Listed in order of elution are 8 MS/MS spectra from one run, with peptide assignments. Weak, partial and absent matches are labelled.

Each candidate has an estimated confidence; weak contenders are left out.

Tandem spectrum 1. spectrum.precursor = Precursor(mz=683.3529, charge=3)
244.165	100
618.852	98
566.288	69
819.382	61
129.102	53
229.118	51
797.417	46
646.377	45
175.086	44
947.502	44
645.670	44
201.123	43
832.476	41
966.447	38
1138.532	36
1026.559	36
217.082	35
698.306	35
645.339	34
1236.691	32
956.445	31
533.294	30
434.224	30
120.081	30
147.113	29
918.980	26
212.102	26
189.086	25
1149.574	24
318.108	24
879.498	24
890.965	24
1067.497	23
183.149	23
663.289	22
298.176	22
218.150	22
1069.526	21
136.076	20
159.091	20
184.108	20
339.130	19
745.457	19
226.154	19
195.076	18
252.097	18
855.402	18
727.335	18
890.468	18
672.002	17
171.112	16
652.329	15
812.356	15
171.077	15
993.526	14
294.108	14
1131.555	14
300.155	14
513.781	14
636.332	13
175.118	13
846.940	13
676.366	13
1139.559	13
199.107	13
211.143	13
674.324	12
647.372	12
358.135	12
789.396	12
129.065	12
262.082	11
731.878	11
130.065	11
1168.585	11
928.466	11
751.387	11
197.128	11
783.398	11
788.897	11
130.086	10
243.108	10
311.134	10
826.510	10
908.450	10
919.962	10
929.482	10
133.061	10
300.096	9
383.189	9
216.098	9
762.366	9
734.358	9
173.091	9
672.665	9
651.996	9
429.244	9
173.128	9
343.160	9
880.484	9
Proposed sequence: unassigned

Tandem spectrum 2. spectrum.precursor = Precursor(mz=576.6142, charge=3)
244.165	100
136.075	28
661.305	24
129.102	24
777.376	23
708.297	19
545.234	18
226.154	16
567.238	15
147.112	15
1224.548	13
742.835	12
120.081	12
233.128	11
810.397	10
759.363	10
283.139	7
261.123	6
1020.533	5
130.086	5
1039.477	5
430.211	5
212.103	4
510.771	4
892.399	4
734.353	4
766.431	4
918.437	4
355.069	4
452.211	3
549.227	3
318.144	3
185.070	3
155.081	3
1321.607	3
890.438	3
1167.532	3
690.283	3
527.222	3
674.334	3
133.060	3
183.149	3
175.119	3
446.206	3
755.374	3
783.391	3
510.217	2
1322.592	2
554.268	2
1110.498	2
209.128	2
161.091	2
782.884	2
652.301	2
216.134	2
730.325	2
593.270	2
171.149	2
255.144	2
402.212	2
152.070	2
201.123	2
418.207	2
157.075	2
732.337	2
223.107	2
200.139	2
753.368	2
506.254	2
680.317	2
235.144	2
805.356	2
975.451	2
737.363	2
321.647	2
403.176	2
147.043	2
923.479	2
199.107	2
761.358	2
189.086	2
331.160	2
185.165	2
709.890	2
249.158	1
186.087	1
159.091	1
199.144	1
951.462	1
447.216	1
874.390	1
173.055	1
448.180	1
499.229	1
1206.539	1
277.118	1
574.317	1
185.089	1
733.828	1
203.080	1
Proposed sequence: unidentified

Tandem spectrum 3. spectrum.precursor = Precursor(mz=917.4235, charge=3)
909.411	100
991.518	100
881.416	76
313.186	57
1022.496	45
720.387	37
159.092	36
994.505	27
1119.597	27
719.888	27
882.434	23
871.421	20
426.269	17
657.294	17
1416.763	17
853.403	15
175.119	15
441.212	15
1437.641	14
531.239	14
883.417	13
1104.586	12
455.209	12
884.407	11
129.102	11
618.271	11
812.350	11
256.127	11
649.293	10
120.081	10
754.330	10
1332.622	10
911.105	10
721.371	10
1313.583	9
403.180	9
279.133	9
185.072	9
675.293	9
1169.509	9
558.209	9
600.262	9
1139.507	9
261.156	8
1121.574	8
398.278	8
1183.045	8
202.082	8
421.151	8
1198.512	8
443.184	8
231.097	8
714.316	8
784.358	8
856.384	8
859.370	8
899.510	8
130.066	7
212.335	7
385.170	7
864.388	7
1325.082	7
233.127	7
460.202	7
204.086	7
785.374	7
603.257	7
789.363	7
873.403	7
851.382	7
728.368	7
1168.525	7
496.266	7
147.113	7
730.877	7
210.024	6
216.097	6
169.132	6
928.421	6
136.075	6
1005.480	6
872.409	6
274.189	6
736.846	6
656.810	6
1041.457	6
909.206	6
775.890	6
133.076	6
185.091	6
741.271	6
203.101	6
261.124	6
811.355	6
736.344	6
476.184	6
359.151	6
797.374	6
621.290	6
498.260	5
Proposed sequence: ATTEQSGPVGGDNVDSNVLPYC[Carbamidomethyl]S[Formyl]INK
Probability: 0.75
Close rivals: ATTEQSGPVGGDNVDS[Formyl]NVLPYC[Carbamidomethyl]SINK - 0.10
Identified fragments (first sequence):
147.11  y1 +K
261.16  y2 +N
649.29  y5 +C[Carbamidomethyl]S[Formyl]I
812.35  y6 +Y
909.41  y7 +P
455.21  y7++
1022.50  y8 +L
1121.57  y9 +V
1437.64  y12 +DSN
883.42  y15++ +DNV
403.18  b4
531.24  b5 +Q
618.27  b6 +S
675.29  b7 +G
871.42  b9 +PV
928.42  b10 +G
1313.58  b14
129.10  y1-H2O
1005.48  y8-NH3
256.13  b3-H2O
385.17  b4-H2O
600.26  b6-H2O
657.29  b7-H2O
754.33  b8-H2O
853.40  b9-H2O
421.15  internal PYC[Carbamidomethyl]
460.20  internal TTEQ
136.08  Y immonium

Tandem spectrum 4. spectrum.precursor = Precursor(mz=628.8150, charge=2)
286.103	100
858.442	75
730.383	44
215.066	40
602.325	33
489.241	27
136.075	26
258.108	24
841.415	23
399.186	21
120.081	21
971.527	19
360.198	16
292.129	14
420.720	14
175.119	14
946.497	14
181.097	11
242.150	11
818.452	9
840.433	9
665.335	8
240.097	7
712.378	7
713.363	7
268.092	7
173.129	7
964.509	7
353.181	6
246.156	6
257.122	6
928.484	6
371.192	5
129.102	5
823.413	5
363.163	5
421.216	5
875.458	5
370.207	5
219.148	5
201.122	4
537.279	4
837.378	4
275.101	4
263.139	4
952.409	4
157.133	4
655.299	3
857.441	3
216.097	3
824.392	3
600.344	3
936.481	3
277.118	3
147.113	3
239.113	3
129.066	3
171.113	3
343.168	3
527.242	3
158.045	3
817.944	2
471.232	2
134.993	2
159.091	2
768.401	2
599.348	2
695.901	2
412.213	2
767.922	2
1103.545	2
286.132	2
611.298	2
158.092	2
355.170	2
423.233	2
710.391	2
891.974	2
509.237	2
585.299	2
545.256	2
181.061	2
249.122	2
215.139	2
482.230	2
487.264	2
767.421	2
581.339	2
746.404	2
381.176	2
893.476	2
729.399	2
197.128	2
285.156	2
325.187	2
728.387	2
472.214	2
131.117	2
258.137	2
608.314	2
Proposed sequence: [Formyl]-EGAIQQLENAR
Probability: 0.90
Close rivals: none
Chemical formula: C51H85N17O20
Identified fragments:
175.12  y1 +R
246.16  y2 +A
360.20  y3 +N
489.24  y4 +E
602.33  y5 +L
730.38  y6 +Q
858.44  y7 +Q
971.53  y8 +I
158.05  b1 +[Formyl]-E
215.07  b2 +G
286.10  b3 +A
399.19  b4 +I
527.24  b5 +Q
655.30  b6 +Q
158.09  y1-NH3
343.17  y3-NH3
471.23  y4-H2O
472.21  y4-NH3
585.30  y5-NH3
712.38  y6-H2O
713.36  y6-NH3
840.43  y7-H2O
841.42  y7-NH3
420.72  y7-H2O++
421.22  y7-NH3++
268.09  b3-H2O
381.18  b4-H2O
509.24  b5-H2O
258.11  a3
371.19  a4
129.07  internal GA
242.15  internal IQ
257.12  internal QQ
370.21  internal IQQ

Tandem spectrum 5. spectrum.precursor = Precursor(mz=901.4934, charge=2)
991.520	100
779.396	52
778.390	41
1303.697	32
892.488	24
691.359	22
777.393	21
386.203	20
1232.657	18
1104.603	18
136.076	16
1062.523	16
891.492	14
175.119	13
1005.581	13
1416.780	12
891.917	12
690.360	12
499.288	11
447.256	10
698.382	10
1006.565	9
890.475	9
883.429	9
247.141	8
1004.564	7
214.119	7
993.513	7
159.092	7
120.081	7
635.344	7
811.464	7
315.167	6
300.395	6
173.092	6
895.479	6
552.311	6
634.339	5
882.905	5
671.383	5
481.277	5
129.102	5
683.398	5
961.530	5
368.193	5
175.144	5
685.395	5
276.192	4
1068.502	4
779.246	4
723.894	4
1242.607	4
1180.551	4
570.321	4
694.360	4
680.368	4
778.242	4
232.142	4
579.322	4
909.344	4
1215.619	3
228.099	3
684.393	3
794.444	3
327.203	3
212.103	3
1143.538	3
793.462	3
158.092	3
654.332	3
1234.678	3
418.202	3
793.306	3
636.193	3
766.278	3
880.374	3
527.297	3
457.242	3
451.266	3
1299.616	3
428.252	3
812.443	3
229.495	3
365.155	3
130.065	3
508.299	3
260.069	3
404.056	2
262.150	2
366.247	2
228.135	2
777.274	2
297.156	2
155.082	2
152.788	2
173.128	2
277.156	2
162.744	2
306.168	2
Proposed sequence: ATGK[Formyl]IAQIPVSEAYLGR
Probability: 0.90
Close rivals: none
Chemical formula: C80H132N22O25
Identified fragments:
175.12  y1 +R
232.14  y2 +G
579.32  y5 +AYL
991.52  y9
1104.60  y10 +I
1232.66  y11 +Q
1303.70  y12 +A
1416.78  y13 +I
173.09  b2 +AT
386.20  b4 +GK[Formyl]
499.29  b5 +I
570.32  b6 +A
698.38  b7 +Q
811.46  b8 +I
158.09  y1-NH3
690.36  y6-H2O
777.39  y7-H2O
1215.62  y11-NH3
155.08  b2-H2O
212.10  b3-H2O
368.19  b4-H2O
481.28  b5-H2O
552.31  b6-H2O
680.37  b7-H2O
793.46  b8-H2O
794.44  b8-NH3
891.49  b9-NH3
892.49  precursor-H2O++
214.12  internal GK[Formyl]
277.16  internal YL
297.16  internal TGK[Formyl]-H2O
315.17  internal TGK[Formyl]
327.20  internal GK[Formyl]I
428.25  internal TGK[Formyl]I
136.08  Y immonium

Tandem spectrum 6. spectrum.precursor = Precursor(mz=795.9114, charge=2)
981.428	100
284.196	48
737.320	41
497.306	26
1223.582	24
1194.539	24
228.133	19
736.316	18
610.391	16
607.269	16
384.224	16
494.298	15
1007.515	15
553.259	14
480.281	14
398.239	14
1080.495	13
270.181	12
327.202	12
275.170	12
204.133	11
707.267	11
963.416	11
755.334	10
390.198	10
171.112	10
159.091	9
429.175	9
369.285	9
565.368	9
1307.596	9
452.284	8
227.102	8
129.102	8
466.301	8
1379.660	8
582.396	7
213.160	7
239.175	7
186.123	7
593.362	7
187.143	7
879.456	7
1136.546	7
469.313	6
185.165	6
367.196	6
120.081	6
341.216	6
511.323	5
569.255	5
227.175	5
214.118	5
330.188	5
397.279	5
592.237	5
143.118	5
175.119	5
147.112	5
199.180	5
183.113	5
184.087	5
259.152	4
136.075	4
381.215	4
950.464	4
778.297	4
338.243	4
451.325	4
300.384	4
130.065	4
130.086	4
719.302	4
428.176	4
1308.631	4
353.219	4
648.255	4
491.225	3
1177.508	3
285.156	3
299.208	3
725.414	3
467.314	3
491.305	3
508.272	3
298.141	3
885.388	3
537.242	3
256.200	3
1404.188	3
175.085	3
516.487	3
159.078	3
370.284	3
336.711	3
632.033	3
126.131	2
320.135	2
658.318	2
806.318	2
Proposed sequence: IGIINVPEW[Oxidation]YDAGK
Probability: 0.75
Close rivals: none
Identified fragments:
147.11  y1 +K
204.13  y2 +G
275.17  y3 +A
390.20  y4 +D
553.26  y5 +Y
755.33  y6 +W[Oxidation]
981.43  y8 +PE
1080.50  y9 +V
1194.54  y10 +N
171.11  b2 +IG
284.20  b3 +I
397.28  b4 +I
511.32  b5 +N
610.39  b6 +V
129.10  y1-H2O
130.09  y1-NH3
186.12  y2-H2O
737.32  y6-H2O
963.42  y8-H2O
1177.51  y10-NH3
494.30  b5-NH3
593.36  b6-NH3
143.12  a2
256.20  a3
369.29  a4
582.40  a6
199.18  internal II-CO
214.12  internal NV
227.10  internal PE
227.18  internal II
228.13  internal IN
327.20  internal INV
341.22  internal IIN
398.24  internal GIIN
429.18  internal PEW[Oxidation]
592.24  internal PEW[Oxidation]Y
707.27  internal PEW[Oxidation]YD
778.30  internal PEW[Oxidation]YDA
136.08  Y immonium
159.09  W immonium

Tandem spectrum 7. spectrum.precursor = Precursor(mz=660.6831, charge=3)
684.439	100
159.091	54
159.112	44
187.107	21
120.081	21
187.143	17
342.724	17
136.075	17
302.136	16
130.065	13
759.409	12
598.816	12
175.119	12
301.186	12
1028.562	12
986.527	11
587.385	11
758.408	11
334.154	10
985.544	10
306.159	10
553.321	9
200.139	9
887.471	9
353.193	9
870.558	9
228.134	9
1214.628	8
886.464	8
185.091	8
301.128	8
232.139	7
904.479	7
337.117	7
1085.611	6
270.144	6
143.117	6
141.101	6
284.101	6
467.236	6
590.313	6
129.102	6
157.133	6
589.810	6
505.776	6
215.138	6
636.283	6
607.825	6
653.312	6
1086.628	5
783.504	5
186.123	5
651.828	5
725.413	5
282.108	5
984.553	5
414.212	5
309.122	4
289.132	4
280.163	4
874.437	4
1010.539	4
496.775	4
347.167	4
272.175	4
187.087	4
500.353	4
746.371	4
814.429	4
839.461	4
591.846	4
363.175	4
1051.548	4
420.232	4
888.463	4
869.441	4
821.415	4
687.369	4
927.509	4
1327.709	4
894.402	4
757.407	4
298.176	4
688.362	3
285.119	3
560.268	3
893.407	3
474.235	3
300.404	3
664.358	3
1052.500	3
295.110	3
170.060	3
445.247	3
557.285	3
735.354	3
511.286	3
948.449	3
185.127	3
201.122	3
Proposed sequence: SVDPSLFM[Oxidation]TNSVPSLLVR via the M+2 peak
Probability: 0.98
Close rivals: none
Chemical formula: C87H144N22O28S
Identified fragments:
175.12  y1 +R
500.35  y4 +LLV
587.39  y5 +S
684.44  y6 +P
342.72  y6++
783.50  y7 +V
1085.61  y10 +TNS
187.11  b2 +SV
302.14  b3 +D
746.37  b7
893.41  b8 +M[Oxidation]
607.83  y11-H2O++
887.47  y16-H2O++
159.11  a2
280.16  internal PSL-H2O
298.18  internal PSL
445.25  internal PSLF
120.08  F immonium
894.40  b8 isotope

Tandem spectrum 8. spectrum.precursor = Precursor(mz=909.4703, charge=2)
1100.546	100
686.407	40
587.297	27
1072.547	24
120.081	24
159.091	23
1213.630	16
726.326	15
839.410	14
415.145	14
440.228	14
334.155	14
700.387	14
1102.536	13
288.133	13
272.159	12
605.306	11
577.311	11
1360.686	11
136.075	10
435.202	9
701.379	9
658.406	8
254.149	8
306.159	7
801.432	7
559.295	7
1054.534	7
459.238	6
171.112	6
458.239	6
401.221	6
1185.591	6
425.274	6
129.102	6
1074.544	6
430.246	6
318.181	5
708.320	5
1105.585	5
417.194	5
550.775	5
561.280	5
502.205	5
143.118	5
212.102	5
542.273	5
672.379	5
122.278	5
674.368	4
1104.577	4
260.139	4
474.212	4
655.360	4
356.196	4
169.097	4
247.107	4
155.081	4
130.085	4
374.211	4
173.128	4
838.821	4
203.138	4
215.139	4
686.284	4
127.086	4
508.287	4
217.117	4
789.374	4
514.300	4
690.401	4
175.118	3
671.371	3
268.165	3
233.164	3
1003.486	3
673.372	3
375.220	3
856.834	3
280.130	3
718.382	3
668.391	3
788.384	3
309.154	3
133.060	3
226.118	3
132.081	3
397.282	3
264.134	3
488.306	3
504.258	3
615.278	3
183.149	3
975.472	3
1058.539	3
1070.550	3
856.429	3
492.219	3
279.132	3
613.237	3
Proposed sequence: GLTWFIPSDDPTLIS[Formyl]K
Probability: 0.85
Close rivals: none
Chemical formula: C85H128N18O26
Identified fragments:
375.22  y3 +IS[Formyl]K
488.31  y4 +L
686.41  y6 +PT
801.43  y7 +D
1003.49  y9 +SD
1100.55  y10 +P
550.78  y10++
1213.63  y11 +I
1360.69  y12 +F
171.11  b2 +GL
272.16  b3 +T
458.24  b4 +W
605.31  b5 +F
718.38  b6 +I
129.10  y1-H2O
130.09  y1-NH3
668.39  y6-H2O
254.15  b3-H2O
440.23  b4-H2O
587.30  b5-H2O
700.39  b6-H2O
143.12  a2
430.25  a4
577.31  a5
215.14  internal LT
260.14  internal TW-CO
288.13  internal TW
306.16  internal WF-CO
334.16  internal WF
415.15  internal PSDD
417.19  internal TWF-H2O
425.27  internal PTLI
435.20  internal TWF
120.08  F immonium
159.09  W immonium

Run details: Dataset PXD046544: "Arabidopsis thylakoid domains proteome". The sample was prepared from Arabidopsis thaliana. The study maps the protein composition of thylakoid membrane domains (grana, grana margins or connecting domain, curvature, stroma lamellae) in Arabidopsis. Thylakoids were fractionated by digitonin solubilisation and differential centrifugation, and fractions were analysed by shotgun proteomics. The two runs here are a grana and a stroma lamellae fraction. Experimental condition: strain: Col-0; genotype: wild type; material: thylakoid stroma lamellae fraction. The peptides result from digestion with trypsin. The mass spectrometer used was Q Exactive, with HCD as the fragmentation method.